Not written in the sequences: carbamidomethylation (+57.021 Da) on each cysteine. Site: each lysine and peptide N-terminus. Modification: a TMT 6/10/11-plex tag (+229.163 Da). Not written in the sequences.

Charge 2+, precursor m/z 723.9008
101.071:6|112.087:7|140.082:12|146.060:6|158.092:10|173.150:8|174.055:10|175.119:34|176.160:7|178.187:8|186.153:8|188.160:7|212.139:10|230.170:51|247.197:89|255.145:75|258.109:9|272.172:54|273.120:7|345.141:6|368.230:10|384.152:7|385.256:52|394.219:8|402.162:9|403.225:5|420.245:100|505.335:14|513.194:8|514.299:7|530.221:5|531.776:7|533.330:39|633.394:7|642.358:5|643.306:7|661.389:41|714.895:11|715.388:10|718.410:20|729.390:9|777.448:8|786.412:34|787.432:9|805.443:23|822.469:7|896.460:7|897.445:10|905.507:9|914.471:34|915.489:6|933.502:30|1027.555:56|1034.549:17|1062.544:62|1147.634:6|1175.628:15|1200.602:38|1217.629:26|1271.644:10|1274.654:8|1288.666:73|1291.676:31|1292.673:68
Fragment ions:
- y(1)+, 175.119
- y(2)+, 272.172
- y(3)+, 385.256
- y(4)+, 514.299
- y(5)+, 642.358
- y(6)+, 729.390
- y(7)+, 786.412
- y(8)+, 914.471
- y(9)+, 1027.555
- b(1)+, 420.245
- b(2)+, 533.330
- b(3)+, 661.389
- b(4)+, 718.410
- b(5)+, 805.443
- b(6)+, 933.502
- b(7)+, 1062.544
- b(8)+, 1175.628
- y(1)-NH3+, 158.092
- y(2)-NH3+, 255.145
- y(3)-NH3+, 368.230
- y(8)-H2O+, 896.460
- y(8)-NH3+, 897.445
- b(5)-H2O+, 787.432
- b(6)-H2O+, 915.489
- a(2)+, 505.335
- a(3)+, 633.394
- a(5)+, 777.448
- a(6)+, 905.507
- a(7)+, 1034.549
- a(8)+, 1147.634
- precursor-H2O++, 714.895
- precursor-NH3++, 715.388
- QE internal, 258.109
- QGS internal, 273.120
- SQE internal, 345.141
- GSQE internal, 402.162
- Imm-Q, 101.071
- Imm-R-NH3, 112.087
- intact tag, 230.170
Suggested sequence: W(+3.99)LQGSQELPR
Estimated probability: 90%
Mods: oxidation to kynurenine on W1 | Formula: C61[13C]4H104N17[15N]O19 | Calculated mass: 1445.7830 Da | Mass error: +2.8 ppm | Matched intensity: 66% | Bonds covered: 9 of 9

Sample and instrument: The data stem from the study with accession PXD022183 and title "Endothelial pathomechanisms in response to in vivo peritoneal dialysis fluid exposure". Biological source: Homo sapiens. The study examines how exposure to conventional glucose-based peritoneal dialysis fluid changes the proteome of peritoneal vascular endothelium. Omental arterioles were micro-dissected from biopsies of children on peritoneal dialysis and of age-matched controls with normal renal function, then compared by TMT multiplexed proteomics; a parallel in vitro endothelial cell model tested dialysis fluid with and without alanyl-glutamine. The digestion used trypsin. Tandem mass spectra were obtained on Q Exactive by means of HCD fragmentation.